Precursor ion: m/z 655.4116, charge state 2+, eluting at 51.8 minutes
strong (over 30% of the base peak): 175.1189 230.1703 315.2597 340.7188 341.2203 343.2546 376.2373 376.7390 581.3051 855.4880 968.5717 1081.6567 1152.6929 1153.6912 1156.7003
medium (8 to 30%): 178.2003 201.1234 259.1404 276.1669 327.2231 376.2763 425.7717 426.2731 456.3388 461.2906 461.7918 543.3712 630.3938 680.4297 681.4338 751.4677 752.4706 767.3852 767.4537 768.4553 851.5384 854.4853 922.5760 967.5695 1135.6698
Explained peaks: 175.1189 is y(1), 276.1669 is y(2), 630.3938 is y(6), 767.4537 is y(7), 854.4853 is y(8), 967.5695 is y(9), 343.2546 is b(1), 456.3388 is b(2), 543.3712 is b(3), 680.4297 is b(4), 751.4677 is b(5), 376.2373 is b(5)++, 425.7717 is b(6)++, 461.2906 is b(7)++, 259.1404 is y(2)-NH3, 315.2597 is a(1), 230.1703 is whole tag
Top hit: (+229.16)-ILSHAVALTR (confident, 99%)
Modifications: a TMT 6/10/11-plex tag on the N-terminus | Formula: C56[13C]4H105N16[15N]O15 | Monoisotopic mass: 1308.8081 Da | Precursor error: +0.4 ppm | Explained intensity: 38% | Cleavages seen: 9 of 9 | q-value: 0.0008 | Measured neutral mass: 1308.809 Da | Peptide ends: one end was not made by the enzyme | Stretches of unproven order: none

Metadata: The sample comes from Mus musculus. Sample conditions: run type: fraction series; material: liver; genotype: Hlcs floxed; time: 24 h fasted; tmt mix: eGFP-injected control and iCre-injected Hlcs liver knockout; fraction: 12. Cleavage enzyme: trypsin. Instrument used: Orbitrap Fusion Lumos. Fragmentation used: HCD.